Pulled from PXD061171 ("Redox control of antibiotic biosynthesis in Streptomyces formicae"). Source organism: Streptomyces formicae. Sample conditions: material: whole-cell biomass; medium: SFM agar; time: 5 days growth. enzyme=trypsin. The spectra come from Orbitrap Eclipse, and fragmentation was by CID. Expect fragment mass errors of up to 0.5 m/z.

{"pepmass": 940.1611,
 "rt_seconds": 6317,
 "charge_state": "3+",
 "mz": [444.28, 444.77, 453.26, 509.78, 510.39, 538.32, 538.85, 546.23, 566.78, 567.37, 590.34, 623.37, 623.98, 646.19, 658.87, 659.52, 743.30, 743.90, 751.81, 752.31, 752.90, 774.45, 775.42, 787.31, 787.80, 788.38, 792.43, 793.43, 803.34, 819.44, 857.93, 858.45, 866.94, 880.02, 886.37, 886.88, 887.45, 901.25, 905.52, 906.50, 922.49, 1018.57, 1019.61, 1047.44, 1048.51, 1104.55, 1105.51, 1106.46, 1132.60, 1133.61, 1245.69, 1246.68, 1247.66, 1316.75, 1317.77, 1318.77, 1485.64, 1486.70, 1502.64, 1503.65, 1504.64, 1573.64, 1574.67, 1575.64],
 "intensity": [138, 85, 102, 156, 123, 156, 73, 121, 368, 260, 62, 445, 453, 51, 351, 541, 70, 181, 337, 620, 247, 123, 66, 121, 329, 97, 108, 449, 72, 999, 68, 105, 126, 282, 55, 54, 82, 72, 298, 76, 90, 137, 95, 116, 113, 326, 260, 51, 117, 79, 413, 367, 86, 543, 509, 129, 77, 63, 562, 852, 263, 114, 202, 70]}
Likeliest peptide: (tmtpro)-GDITTIIGGIAPDWGPFGSLGNEAR (very high, 99%)
Modified residues: a TMTpro tag on the N-terminus
Formula: C120[13C]7H197N31[15N]2O39
Calculated mass: 2817.4622 Da
Error: -0.3 ppm
Matched intensity: 57%
Bonds covered: 13 of 24
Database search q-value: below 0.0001
From protein: Membrane protein (KY5_3836, A0A291QBK7)
Residues: 8-32
Observed mass: 2817.461 Da
Order not shown by the fragments: G1-I3, P12-W14, P16-F17, G18-S19, G21-R25
Peak annotations: 453.26 b6++; 509.78 b7++; 538.32 b8++; 546.23 y5; 566.78 b9++; 590.34 b3; 623.37 b10++; 658.87 b11++; 659.52 y6; 752.31 y14++; 774.45 b5-H2O; 775.42 b5-H2O iso1; 787.80 y15++; 792.43 b5; 803.34 y8; 858.45 b14++; 886.37 b15++; 887.45 b6-H2O; 901.25 y18++; 905.52 b6; 906.50 b6 iso1; 1018.57 b7; 1019.61 b7 iso1; 1047.44 y10; 1104.55 y11; 1105.51 y11 iso1; 1132.60 b9; 1133.61 b9 iso1; 1245.69 b10; 1246.68 b10 iso1; 1316.75 b11; 1317.77 b11 iso1; 1485.64 y14-NH3; 1486.70 y14-NH3 iso1; 1502.64 y14; 1573.64 y15